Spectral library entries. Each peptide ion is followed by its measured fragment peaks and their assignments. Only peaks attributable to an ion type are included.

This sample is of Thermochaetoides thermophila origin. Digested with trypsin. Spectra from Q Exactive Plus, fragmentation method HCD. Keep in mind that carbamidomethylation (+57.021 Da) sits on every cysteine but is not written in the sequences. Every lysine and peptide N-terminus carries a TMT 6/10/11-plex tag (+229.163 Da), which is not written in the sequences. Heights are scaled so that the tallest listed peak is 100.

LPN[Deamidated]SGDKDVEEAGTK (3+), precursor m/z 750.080
230.169=68 intact tag
315.258=27 a1
343.253=54 b1
376.274=21 y1
534.345=11 y3
555.332=37 b3
588.354=6 y4-NH3
605.381=13 y4
635.998=10 y14^3+
643.852=28 b8^2+
717.913=30 y9^2+
734.421=11 y5
744.076=11 parent-H2O^3+
757.908=8 b10^2+
814.412=13 b6
822.429=8 b11^2+
845.456=6 y6-H2O
847.452=82 y12^2+
857.942=4 b12^2+
863.464=6 y6
904.966=12 y13^2+
905.466=16 y13^2+ 13C
944.489=13 y14-H2O^2+
953.492=100 y14^2+
962.532=16 y7
Estimated confidence: 0.99

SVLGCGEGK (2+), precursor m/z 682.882
230.169=100 intact tag
317.201=41 b1
376.274=33 y1
388.275=19 a2
416.269=55 b2
433.296=49 y2
501.358=8 a3
529.354=42 b3
586.376=18 b4
619.359=25 y4
673.878=32 parent-H2O^2+
746.404=16 b5
779.391=17 y5
836.412=85 y6
904.476=10 a7
932.469=35 b7
949.495=64 y7
1048.564=31 y8
Estimated confidence: 0.99

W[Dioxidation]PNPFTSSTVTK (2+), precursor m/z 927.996
120.080=3 imm F
212.102=9 internal PN
230.169=51 intact tag
346.176=3 internal PFT
376.275=17 y1
448.238=100 b1
477.322=19 y2
576.390=7 y3
598.839=4 y9^2+
631.341=4 a3
659.333=13 b3
677.437=8 y4
704.386=4 y11^2+
764.470=10 y5
851.501=15 y6
918.995=9 parent-H2O^2+
919.488=12 parent-NH3^2+
952.548=16 y7
1099.616=5 y8
1196.672=31 y9
1310.709=3 y10
1407.765=60 y11
Estimated confidence: 0.90